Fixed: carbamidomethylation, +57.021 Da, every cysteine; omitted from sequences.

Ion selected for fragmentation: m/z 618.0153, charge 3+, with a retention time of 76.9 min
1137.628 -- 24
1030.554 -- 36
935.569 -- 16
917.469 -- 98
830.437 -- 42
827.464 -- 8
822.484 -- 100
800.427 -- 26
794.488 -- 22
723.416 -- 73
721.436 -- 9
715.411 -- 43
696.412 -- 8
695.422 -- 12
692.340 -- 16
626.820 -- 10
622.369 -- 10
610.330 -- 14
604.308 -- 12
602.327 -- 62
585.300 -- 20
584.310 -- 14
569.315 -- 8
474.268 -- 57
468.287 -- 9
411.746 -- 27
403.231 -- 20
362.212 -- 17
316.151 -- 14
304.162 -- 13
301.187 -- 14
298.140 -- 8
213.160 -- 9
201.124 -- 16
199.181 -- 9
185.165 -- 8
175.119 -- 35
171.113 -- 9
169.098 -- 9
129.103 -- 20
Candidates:
1. TPSRPALVLSDLQAVER | 0.99
Monoisotopic mass: 1851.0214 Da | Precursor error: +1.4 ppm | Intensity explained: 87% | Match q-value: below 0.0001 | From protein: Phenylalanine--tRNA ligase beta subunit (pheT, A1B4B0)
Peak labels: 169.098 internal-PA, 171.113 a2, 175.119 y1, 185.165 internal-LV-CO, 201.124 internal-LS, 213.160 internal-LV, 298.140 internal-LSD-H2O, 304.162 y2, 316.151 internal-LSD, 362.212 b7 2+, 403.231 y3, 411.746 b8 2+, 468.287 b9 2+, 474.268 y4, 569.315 b11 2+, 584.310 y5-H2O, 585.300 y5-NH3, 602.327 y5, 610.330 b6, 622.369 internal-PSRPAL, 695.422 a7, 715.411 y6, 723.416 b7, 794.488 a8, 822.484 b8, 827.464 y15 2+, 830.437 y7, 917.469 y8, 935.569 b9, 1030.554 y9, 1137.628 b11

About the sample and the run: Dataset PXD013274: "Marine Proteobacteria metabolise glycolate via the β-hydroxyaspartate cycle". Material from Paracoccus denitrificans PD1222 was analysed. The sample: strain: PD1222; material: cells; time: mid-exponential phase; extract: SDS lysate, tryptic peptides (SP3). Proteolytic enzyme: trypsin. Instrument of acquisition: Q Exactive.